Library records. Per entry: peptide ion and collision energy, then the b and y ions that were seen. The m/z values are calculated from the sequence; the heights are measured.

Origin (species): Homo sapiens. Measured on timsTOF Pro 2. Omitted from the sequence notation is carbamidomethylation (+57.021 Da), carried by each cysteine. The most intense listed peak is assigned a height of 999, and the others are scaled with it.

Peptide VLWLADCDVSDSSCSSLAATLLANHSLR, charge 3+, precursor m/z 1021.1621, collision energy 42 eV
288.203/305 y2|375.235/487 y3|399.239/524 b3|512.323/524 b4|
548.317/414 y10^2|583.360/274 b5|583.836/274 y11^2|626.337/341 y5|
697.374/432 y6|698.387/299 b6|807.425/505 y15^2|810.458/280 y7|
894.457/451 y17^2|923.542/225 y8|973.445/67 b8|995.487/609 y19^2|
1045.021/634 y20^2|1072.513/360 b9|1095.627/999 y10|1102.534/505 y21^2|
1182.550/414 y22^2|1240.063/767 y23^2|1275.582/323 y24^2|1332.124/189 y25^2

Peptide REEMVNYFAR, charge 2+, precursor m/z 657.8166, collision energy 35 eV
415.194/999 b3|556.288/911 y4|645.302/294 b5|670.331/294 y5|
759.345/779 b6|769.399/500 y6|922.409/867 b7|1069.477/411 b8|
1140.514/162 b9

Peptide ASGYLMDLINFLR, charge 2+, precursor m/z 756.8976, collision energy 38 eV
288.203/421 y2|379.161/350 b4|492.245/482 b5|549.314/438 y4|
662.398/999 y5|738.313/272 b7|775.482/587 y6|890.509/482 y7|
1021.550/315 y8|1134.634/254 y9

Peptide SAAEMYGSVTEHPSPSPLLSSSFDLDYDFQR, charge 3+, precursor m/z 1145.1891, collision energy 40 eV
450.246/568 y3|490.197/666 b5|565.273/225 y4|653.260/431 b6|
653.291/294 y10^2|710.281/304 b7|728.336/401 y5|797.313/500 b8|
843.363/500 y6|901.933/676 y15^2|956.447/264 y7|977.964/862 b19^2|
997.430/98 b10|1064.996/842 b21^2|1086.018/411 y19^2|1108.512/999 b22^2|
1218.543/245 y9|1219.069/88 y21^2|1239.560/480 b24^2|1269.593/588 y22^2|
1305.575/441 y10|1353.616/509 b26^2|1391.154/333 y25^2|1392.607/362 y11|
1447.616/313 b14|1479.639/539 y12|1592.723/255 y13|1602.727/392 y28^2|
1631.701/441 b16|1638.245/685 y29^2

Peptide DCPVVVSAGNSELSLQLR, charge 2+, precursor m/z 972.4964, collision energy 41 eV
276.065/416 b2|416.262/666 y3|472.186/624 b4|571.254/833 b5|
616.378/791 y5|670.323/833 b6|729.462/888 y6|757.355/513 b7|
828.392/805 b8|885.413/264 b9|945.536/611 y8|1059.579/736 y9|
1116.601/555 y10|1187.638/666 y11|1215.531/999 b12|1274.670/721 y12|
1373.738/569 y13

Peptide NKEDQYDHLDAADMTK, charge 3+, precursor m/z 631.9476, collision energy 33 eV
248.160/542 y2|372.188/203 b3|379.201/381 y3|515.715/923 b8^2|
565.265/449 y5|572.257/508 b9^2|629.770/694 b10^2|636.302/322 y6|
704.314/483 y12^2|751.329/356 y7|758.321/432 b13^2|761.828/965 y13^2|
823.841/889 b14^2|826.349/999 y14^2|864.413/110 y8|890.396/415 y15^2|
893.364/347 b7|1001.472/652 y9|1030.422/423 b8|1116.499/93 y10

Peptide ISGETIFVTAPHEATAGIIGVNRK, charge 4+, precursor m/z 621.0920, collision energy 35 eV
258.145/999 b3|417.257/464 y3|516.325/616 y4|573.347/598 y5|
683.383/518 y13^2|686.431/803 y6|731.910/883 y14^2|767.428/901 y15^2|
817.952/678 y16^2|847.456/535 b8|856.536/312 y8|867.487/606 y17^2|
927.573/508 y9|941.021/553 y18^2|1028.621/259 y10|1048.087/428 y20^2|
1099.658/446 y11|1462.812/303 y14

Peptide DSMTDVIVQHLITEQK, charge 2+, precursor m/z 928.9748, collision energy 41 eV
275.171/919 y2|404.214/999 y3|505.262/354 y4|550.181/774 b5|
649.250/161 b6|762.334/451 b7|868.489/548 y7|1208.700/500 y10|
1239.604/822 b11|1307.768/322 y11|1582.778/758 b14